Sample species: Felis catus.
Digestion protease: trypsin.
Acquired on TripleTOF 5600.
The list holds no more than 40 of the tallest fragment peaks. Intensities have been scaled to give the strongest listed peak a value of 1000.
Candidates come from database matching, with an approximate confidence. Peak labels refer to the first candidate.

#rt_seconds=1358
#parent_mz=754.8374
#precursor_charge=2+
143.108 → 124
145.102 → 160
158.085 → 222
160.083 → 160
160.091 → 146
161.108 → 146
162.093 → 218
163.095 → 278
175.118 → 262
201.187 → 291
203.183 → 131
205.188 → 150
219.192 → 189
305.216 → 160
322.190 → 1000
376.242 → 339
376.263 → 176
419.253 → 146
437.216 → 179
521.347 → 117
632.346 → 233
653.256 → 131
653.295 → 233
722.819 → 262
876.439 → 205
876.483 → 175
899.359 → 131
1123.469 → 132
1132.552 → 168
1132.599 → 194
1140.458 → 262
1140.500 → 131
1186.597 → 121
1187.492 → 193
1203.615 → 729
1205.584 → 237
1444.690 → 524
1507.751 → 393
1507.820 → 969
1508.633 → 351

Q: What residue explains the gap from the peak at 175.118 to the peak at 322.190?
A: Peak-to-peak difference 147.072; matches phenylalanine (F), residue mass 147.068.

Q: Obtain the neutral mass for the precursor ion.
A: M = (m/z − 1.00728) × 2 = 1507.660 Da.

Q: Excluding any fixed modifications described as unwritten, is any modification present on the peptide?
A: Yes, it is modified: an iTRAQ 8-plex tag on the N-terminus and oxidation on M3.

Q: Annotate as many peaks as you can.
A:
y1: 175.118
intact tag: 305.216
y2: 322.190
y3: 437.216
y5: 653.295
y7: 899.359
b8: 1187.492

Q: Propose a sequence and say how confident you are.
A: {"[+304.2054]-TGM[+15.9949]MDTDDFR": "fairly confident, 95%"}

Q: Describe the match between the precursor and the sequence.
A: Against the calculated m/z of 754.8368, the error is +0.8 ppm.